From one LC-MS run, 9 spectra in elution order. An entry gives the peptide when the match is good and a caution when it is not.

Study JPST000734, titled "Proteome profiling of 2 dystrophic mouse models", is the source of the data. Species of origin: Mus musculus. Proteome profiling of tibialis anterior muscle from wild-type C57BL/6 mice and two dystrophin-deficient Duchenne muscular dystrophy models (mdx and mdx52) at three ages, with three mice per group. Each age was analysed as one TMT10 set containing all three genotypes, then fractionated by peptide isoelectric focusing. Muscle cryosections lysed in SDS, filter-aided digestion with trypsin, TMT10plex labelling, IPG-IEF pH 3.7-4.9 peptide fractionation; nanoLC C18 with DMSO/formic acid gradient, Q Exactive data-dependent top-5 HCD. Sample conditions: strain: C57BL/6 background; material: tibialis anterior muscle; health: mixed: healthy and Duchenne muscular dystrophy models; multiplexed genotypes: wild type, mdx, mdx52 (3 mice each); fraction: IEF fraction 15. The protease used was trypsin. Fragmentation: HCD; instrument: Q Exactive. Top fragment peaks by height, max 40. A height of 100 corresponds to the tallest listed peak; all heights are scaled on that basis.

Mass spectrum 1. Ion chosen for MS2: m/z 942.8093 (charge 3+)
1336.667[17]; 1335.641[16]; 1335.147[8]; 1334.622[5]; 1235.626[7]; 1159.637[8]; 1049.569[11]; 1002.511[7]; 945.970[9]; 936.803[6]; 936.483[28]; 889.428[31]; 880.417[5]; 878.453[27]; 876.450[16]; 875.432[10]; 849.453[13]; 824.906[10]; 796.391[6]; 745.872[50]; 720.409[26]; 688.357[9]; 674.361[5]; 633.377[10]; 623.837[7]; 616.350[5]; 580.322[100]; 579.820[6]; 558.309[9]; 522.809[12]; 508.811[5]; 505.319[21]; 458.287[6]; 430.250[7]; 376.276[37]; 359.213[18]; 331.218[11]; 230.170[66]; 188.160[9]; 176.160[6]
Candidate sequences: {"[TMT6plex]-EAQK[TMT6plex]EDSEDTGELSESQEK[TMT6plex]": "almost certain, 99%"}
Assignments: 230.170 = intact tag | 331.218 = a1 | 359.213 = b1 | 376.276 = y1 | 430.250 = b2 | 458.287 = b4 2+ | 505.319 = y2 | 522.809 = b5 2+ | 558.309 = b3 | 580.322 = b6 2+ | 616.350 = y3-NH3 | 623.837 = b7 2+ | 633.377 = y3 | 688.357 = b8 2+ | 720.409 = y4 | 745.872 = b9 2+ | 796.391 = b10 2+ | 824.906 = b11 2+ | 849.453 = y5 | 880.417 = b12-H2O 2+ | 889.428 = b12 2+ | 936.483 = y6 | 936.803 = parent-H2O 3+ | 945.970 = b13 2+ | 1049.569 = y7 | 1159.637 = b6 | 1235.626 = y9 | 1336.667 = y10

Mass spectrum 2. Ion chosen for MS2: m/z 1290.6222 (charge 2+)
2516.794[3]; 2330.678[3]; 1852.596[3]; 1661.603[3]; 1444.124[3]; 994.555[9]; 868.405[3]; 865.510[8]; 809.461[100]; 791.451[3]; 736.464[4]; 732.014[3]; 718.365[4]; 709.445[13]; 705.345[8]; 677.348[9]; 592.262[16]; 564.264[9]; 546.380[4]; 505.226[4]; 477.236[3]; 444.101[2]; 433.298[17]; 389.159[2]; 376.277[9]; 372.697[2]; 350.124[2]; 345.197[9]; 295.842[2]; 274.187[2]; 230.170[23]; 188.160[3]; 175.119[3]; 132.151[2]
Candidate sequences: {"[TMT6plex]-DC[Carbamidomethyl]SIYGEDTVTDEEGK[TMT6plex]FR with an M+1 precursor": "almost certain, 99%"}
Assignments: 175.119 = y1 | 230.170 = intact tag | 345.197 = b1 | 477.236 = a2 | 505.226 = b2 | 564.264 = a3 | 592.262 = b3 | 677.348 = a4 | 705.345 = b4 | 736.464 = y4 | 865.510 = y5 | 868.405 = b5 | 994.555 = y6

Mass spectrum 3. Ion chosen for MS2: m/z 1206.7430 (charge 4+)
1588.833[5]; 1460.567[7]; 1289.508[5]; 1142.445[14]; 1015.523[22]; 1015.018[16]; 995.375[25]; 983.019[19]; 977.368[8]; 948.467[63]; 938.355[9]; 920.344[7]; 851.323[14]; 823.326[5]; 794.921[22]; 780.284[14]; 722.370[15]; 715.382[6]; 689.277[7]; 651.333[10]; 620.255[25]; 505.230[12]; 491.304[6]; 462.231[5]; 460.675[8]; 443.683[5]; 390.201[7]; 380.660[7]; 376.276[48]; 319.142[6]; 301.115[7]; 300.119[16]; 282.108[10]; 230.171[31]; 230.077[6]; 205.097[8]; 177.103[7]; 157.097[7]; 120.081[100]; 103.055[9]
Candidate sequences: {"[TMT6plex]-C[Carbamidomethyl]DDC[Carbamidomethyl]ASGFFGNPSDFGGSC[Carbamidomethyl]QPC[Carbamidomethyl]QC[Carbamidomethyl]HHNIDTTDPEAC[Carbamidomethyl]DK[TMT6plex] with an M+2 precursor": "about even, 55%", "[TMT6plex]-C[Carbamidomethyl]DDC[Carbamidomethyl]ASGFFGNPSDFGGSC[Carbamidomethyl]QPC[Carbamidomethyl]QC[Carbamidomethyl]HHN[Deamidated]IDTTDPEAC[Carbamidomethyl]DK[TMT6plex] with an M+1 precursor": "less likely, 15%", "[TMT6plex]-C[Carbamidomethyl]DDC[Carbamidomethyl]ASGFFGN[Deamidated]PSDFGGSC[Carbamidomethyl]QPC[Carbamidomethyl]QC[Carbamidomethyl]HHNIDTTDPEAC[Carbamidomethyl]DK[TMT6plex] with an M+1 precursor": "less likely, 10%"}
Assignments for the first candidate: 120.081 = imm F | 177.103 = internal GF-CO | 205.097 = internal GF | 230.171 = intact tag | 282.108 = internal PSD-H2O | 300.119 = internal PSD | 319.142 = internal FGN | 376.276 = y1 | 390.201 = b1 | 491.304 = y2 | 505.230 = b2 | 620.255 = b3 | 651.333 = y3 | 722.370 = y4 | 780.284 = b4 | 823.326 = a5 | 851.323 = b5 | 920.344 = b6-H2O | 938.355 = b6 | 948.467 = y6 | 977.368 = b7-H2O | 995.375 = b7 | 1142.445 = b8 | 1289.508 = b9 | 1460.567 = b11

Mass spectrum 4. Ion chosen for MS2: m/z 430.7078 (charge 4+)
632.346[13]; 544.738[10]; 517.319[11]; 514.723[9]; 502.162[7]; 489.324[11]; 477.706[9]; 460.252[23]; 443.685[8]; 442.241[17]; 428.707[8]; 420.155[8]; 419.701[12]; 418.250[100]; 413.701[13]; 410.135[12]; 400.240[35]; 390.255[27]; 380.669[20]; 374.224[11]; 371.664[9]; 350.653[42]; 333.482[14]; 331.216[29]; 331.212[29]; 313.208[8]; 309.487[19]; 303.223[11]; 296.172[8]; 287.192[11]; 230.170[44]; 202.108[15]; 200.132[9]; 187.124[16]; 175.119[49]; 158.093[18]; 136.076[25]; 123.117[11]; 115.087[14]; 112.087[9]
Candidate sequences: {"[TMT6plex]-TSVDAAADYVEGVR + a calcium ion in place of two protons (+37.947 Da) (site open)": "highly likely, 90%"}
Assignments: 112.087 = imm R-NH3 | 136.076 = imm Y | 158.093 = y1-NH3 | 175.119 = y1 | 230.170 = intact tag | 303.223 = a1 | 331.212 = y3 | 331.216 = b1 | 390.255 = a2 | 400.240 = b2-H2O | 418.250 = b2 | 442.241 = y4-H2O | 460.252 = y4 | 489.324 = a3 | 517.319 = b3 | 544.738 = y10 2+ | 632.346 = b4

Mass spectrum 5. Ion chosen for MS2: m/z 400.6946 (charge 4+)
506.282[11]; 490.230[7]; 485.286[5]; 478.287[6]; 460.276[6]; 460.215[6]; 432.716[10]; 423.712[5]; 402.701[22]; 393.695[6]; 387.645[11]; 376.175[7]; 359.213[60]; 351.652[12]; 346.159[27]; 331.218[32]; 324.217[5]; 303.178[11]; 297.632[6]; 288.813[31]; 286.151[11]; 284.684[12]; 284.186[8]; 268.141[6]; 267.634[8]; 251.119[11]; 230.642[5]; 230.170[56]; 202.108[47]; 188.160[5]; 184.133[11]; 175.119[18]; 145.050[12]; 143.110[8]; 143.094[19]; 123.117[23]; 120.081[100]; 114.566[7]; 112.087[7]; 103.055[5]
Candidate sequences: {"[TMT6plex]-EFDDLPLAEQR, carrying a calcium ion in place of two protons (+37.947 Da) at an undetermined site": "highly likely, 90%"}
Assignments: 112.087 = imm R-NH3 | 120.081 = imm F | 175.119 = y1 | 230.170 = intact tag | 286.151 = y2-NH3 | 303.178 = y2 | 331.218 = a1 | 359.213 = b1 | 376.175 = y6 2+ | 423.712 = y7-H2O 2+ | 432.716 = y7 2+ | 478.287 = a2 | 490.230 = y8 2+ | 506.282 = b2

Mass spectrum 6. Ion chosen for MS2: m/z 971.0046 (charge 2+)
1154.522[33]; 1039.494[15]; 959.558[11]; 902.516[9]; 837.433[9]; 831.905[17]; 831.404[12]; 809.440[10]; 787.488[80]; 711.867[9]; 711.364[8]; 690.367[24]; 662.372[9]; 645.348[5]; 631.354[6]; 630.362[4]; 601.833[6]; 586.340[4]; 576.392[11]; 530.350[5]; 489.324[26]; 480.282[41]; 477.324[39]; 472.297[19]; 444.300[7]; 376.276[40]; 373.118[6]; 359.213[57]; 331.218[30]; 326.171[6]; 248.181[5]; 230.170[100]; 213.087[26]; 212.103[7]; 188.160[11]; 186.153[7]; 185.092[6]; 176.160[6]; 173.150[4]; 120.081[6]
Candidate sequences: {"[TMT6plex]-ELW[Dioxidation]FSDDPNVTK[TMT6plex]": "highly likely, 90%"}
Assignments: 120.081 = imm F | 185.092 = internal DP-CO | 212.103 = internal PN | 213.087 = internal DP | 230.170 = intact tag | 331.218 = a1 | 359.213 = b1 | 376.276 = y1 | 444.300 = a2 | 472.297 = b2 | 477.324 = y2 | 576.392 = y3 | 662.372 = a3 | 690.367 = b3 | 787.488 = y5 | 809.440 = a4 | 837.433 = b4 | 902.516 = y6 | 1039.494 = b6 | 1154.522 = b7

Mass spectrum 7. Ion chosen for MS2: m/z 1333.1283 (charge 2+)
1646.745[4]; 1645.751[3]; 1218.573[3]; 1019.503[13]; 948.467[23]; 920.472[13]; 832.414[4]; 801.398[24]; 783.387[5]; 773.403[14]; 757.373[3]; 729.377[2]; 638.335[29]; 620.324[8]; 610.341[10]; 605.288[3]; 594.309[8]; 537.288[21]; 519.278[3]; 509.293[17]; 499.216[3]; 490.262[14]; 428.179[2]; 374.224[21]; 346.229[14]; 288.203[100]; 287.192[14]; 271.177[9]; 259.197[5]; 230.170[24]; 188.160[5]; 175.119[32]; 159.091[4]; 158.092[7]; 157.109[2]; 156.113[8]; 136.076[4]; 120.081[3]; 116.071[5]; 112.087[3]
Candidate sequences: {"[TMT6plex]-GSYTYFAPSNEAWENLDSDIR with an M+1 precursor": "almost certain, 99%"}
Assignments: 112.087 = imm R-NH3 | 120.081 = imm F | 136.076 = imm Y | 157.109 = y1-H2O | 158.092 = y1-NH3 | 159.091 = imm W | 175.119 = y1 | 230.170 = intact tag | 259.197 = a1 | 271.177 = y2-NH3 | 287.192 = b1 | 288.203 = y2 | 346.229 = a2 | 374.224 = b2 | 428.179 = internal YTY | 490.262 = y4 | 499.216 = internal PSNEA | 509.293 = a3 | 519.278 = b3-H2O | 537.288 = b3 | 605.288 = y5 | 610.341 = a4 | 620.324 = b4-H2O | 638.335 = b4 | 773.403 = a5 | 783.387 = b5-H2O | 801.398 = b5 | 832.414 = y7 | 920.472 = a6 | 948.467 = b6 | 1019.503 = b7 | 1218.573 = y10 | 1645.751 = y14 | 1646.745 = y14 iso1

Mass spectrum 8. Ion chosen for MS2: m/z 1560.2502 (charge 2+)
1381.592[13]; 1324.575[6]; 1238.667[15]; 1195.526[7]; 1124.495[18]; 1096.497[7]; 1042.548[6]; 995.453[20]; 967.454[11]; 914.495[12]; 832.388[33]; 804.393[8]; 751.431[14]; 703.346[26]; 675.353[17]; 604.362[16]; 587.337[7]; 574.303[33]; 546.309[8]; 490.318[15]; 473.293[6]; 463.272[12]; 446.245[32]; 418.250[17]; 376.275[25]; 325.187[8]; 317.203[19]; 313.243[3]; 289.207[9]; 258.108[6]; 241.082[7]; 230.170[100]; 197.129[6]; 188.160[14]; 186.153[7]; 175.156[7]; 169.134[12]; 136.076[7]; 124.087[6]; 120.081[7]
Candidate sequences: {"[TMT6plex]-SEQEEYEAEGIAWEPVQYFNNK[TMT6plex] with an M+1 precursor": "highly likely, 90%"}
Assignments: 120.081 = imm F | 136.076 = imm Y | 169.134 = internal PV-CO | 197.129 = internal PV | 230.170 = intact tag | 258.108 = internal EQ | 289.207 = a1 | 317.203 = b1 | 325.187 = internal PVQ | 376.275 = y1 | 418.250 = a2 | 446.245 = b2 | 473.293 = y2-NH3 | 490.318 = y2 | 546.309 = a3 | 574.303 = b3 | 587.337 = y3-NH3 | 604.362 = y3 | 675.353 = a4 | 703.346 = b4 | 751.431 = y4 | 804.393 = a5 | 832.388 = b5 | 914.495 = y5 | 967.454 = a6 | 995.453 = b6 | 1042.548 = y6 | 1096.497 = a7 | 1124.495 = b7 | 1195.526 = b8 | 1238.667 = y8 | 1324.575 = b9 | 1381.592 = b10

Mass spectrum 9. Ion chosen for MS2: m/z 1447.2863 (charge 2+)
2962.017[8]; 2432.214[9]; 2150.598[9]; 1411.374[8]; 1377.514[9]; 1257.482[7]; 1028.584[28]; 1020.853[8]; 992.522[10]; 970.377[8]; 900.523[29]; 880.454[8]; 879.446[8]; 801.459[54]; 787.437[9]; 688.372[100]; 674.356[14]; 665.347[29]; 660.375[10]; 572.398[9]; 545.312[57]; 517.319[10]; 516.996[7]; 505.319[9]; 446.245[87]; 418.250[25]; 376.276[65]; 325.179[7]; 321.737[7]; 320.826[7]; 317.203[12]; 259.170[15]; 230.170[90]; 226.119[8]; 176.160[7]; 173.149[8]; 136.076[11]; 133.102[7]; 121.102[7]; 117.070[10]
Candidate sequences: {"[TMT6plex]-SEVE[Methyl]LVQIVIDGVNYLVDC[Carbamidomethyl]EK[TMT6plex]": "highly likely, 90%"}
Assignments: 136.076 = imm Y | 230.170 = intact tag | 317.203 = b1 | 376.276 = y1 | 418.250 = a2 | 446.245 = b2 | 505.319 = y2 | 517.319 = a3 | 545.312 = b3 | 660.375 = a4 | 665.347 = y3 | 688.372 = b4 | 801.459 = b5 | 879.446 = y5 | 880.454 = y5 iso1 | 900.523 = b6 | 992.522 = y6 | 1028.584 = b7